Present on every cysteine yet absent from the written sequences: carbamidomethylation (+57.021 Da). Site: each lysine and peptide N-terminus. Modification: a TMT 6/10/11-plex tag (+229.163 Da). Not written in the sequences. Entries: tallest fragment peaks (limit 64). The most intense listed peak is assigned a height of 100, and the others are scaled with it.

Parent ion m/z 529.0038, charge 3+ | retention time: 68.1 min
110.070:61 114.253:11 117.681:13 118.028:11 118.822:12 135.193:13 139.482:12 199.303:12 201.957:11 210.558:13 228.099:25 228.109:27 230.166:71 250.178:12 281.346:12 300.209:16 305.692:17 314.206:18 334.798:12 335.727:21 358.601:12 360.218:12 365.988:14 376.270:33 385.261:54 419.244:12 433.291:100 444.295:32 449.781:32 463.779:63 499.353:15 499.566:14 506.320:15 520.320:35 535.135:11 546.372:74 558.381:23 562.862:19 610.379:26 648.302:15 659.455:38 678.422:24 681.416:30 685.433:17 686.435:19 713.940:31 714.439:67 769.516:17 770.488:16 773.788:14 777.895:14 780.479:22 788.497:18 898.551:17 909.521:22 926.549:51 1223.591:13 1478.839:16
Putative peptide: LRQAVELLGK (99%)
Mods: only the fixed ones | Chemical formula: C66[13C]8H131N17[15N]2O18 | Monoisotopic mass: 1584.0129 Da | Mass error: -14.7 ppm | Protein: Gamma-soluble NSF attachment protein (Napg, Q9CWZ7) | Position in protein: 150-159 | Organism: Mus musculus | Observed mass: 1583.990 Da | Stretches of unproven order: L1-R2, A4-V5
Ion assignments:
230.166 tag ion
250.178 b_2²⁺
305.692 b_3-NH3²⁺
314.206 b_3²⁺
376.270 y_1
433.291 y_2
463.779 b_6²⁺
499.353 b_2
520.320 b_7²⁺
546.372 y_3
610.379 b_3-NH3
659.455 y_4
681.416 b_4-NH3
770.488 y_5-H2O
780.479 b_5-NH3
788.497 y_5
898.551 a_6
909.521 b_6-NH3
926.549 b_6

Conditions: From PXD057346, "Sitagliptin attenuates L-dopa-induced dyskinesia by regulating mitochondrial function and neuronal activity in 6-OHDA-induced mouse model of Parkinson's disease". Sample from Mus musculus. Sample conditions: run type: fraction series; material: striatum; mixed conditions: vehicle + L-dopa and sitagliptin + L-dopa; fraction: fraction 07. Protease for the digest: trypsin. For these measurements the instrument was Orbitrap Exploris 240 and fragmentation was done by HCD.